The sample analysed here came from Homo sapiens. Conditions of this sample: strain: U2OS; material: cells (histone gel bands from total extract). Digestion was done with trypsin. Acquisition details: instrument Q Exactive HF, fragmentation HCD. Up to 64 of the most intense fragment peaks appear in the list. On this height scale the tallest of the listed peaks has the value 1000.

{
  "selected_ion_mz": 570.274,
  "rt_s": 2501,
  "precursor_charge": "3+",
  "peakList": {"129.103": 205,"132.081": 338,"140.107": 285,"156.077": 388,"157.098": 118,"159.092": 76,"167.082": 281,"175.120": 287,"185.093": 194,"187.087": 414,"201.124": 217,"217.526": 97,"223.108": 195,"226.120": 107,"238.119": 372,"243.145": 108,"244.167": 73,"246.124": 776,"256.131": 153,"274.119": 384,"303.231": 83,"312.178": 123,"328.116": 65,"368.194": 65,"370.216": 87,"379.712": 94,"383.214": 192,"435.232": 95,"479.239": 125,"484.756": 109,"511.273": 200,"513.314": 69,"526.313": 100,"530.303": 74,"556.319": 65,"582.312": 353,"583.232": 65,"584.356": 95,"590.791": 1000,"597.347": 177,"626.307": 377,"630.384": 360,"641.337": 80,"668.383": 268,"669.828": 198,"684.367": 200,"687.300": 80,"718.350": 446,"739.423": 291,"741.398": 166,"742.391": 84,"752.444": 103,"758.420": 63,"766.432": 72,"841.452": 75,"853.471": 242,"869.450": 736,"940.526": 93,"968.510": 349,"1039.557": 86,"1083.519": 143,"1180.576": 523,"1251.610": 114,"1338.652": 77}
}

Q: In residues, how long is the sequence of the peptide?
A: The peptide is 15 residues long.

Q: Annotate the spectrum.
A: 157.098 -> int(PS-CO) | 159.092 -> imm. W | 167.082 -> int(PS-H2O) | 175.120 -> y1 | 185.093 -> int(PS) | 238.119 -> int(PSA-H2O) | 246.124 -> a2 | 256.131 -> int(PSA) | 274.119 -> b2 | 312.178 -> y2 | 328.116 -> int(PDD) | 383.214 -> y3 | 479.239 -> y13³⁺ | 484.756 -> y8²⁺ | 511.273 -> y4 | 582.312 -> y5 | 590.791 -> y10²⁺ | 626.307 -> y11²⁺ | 669.828 -> y12²⁺ | 718.350 -> y13²⁺ | 766.432 -> y6 | 853.471 -> y7 | 1083.519 -> y9 | 1180.576 -> y10 | 1251.610 -> y11 | 1338.652 -> y12

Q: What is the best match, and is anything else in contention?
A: SWPSAPDDSK[+56.0262]AQAHR
Chance of being right: 0.90